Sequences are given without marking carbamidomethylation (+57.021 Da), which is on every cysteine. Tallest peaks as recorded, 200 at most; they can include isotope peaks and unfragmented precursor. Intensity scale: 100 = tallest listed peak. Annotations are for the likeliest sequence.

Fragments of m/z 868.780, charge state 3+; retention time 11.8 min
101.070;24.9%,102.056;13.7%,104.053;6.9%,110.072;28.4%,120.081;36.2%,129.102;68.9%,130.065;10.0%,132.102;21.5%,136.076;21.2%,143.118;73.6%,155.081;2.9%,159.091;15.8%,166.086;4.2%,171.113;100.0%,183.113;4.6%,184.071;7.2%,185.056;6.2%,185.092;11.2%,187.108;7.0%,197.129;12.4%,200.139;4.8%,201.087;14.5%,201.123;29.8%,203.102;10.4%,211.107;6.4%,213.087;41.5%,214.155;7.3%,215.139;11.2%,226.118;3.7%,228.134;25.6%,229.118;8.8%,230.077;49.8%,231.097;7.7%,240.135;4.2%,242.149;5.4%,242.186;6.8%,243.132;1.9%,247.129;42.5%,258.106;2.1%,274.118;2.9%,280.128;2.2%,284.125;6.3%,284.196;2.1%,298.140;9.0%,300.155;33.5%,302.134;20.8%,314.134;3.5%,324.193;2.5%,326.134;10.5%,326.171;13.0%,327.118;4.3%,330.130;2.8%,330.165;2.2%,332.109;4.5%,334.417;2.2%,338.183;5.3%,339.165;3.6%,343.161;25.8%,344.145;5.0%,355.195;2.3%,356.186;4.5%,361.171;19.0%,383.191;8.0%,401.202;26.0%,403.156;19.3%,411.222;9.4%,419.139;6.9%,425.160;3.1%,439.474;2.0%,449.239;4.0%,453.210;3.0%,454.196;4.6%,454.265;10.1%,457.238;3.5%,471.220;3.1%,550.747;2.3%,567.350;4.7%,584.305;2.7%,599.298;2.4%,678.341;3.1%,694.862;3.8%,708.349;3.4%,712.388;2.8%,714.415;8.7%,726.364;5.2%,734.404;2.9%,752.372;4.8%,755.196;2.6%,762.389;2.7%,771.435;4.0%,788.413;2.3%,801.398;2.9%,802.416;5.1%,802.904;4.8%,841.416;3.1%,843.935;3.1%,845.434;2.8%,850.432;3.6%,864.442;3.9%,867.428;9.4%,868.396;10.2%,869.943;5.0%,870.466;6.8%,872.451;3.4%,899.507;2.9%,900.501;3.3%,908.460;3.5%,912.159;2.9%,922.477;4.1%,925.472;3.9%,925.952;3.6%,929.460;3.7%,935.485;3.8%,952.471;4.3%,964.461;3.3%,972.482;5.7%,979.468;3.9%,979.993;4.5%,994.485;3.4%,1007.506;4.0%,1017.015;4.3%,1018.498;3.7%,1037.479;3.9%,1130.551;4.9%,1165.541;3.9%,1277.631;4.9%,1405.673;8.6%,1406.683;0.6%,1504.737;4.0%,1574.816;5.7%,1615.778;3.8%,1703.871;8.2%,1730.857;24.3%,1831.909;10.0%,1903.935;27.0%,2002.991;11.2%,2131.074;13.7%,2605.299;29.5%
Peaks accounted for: y1 132.102, y2 247.129, y3 361.171, b2 171.113, b3 300.155, b4 401.202, b7 726.364, b17 1903.935, b17 2+ 952.471, b18 2002.991, b19 2131.074, y2-H2O 229.118, y3-H2O 343.161, y3-NH3 344.145, y5-H2O 584.305, b4-H2O 383.191, b7-H2O 708.349, b13-H2O 2+ 734.404, a2 143.118, AET-H2O internal 284.125, AET internal 302.134, TPD internal 314.134, PDI internal 326.171, DDV internal 330.130, TDD internal 332.109, STDD internal 419.139, PDIK internal 454.265, QIND internal 471.220, PDIKL internal 567.350, PDIKLF internal 714.415, immonium Q 101.070, immonium E 102.056, immonium F 120.081, immonium W 159.091
Assignment: VAETPDIKLFGKWSTDDVQINDI (confidence 90%)
Modifications: none | Chemical formula: C117H182N28O39 | Matched intensity: 43% | Cleavages seen: 10 of 22 | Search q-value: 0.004 | From protein: Small ribosomal subunit protein uS7 (Rps5, P97461)

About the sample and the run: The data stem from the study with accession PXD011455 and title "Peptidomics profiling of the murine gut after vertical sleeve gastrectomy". This sample is of Mus musculus origin. The sample: extract: 80% acetonitrile supernatant, HLB solid phase extraction, reduced and alkylated peptides. Sample preparation did not include digestion with a protease. The mass spectrometer used for acquisition was Q Exactive.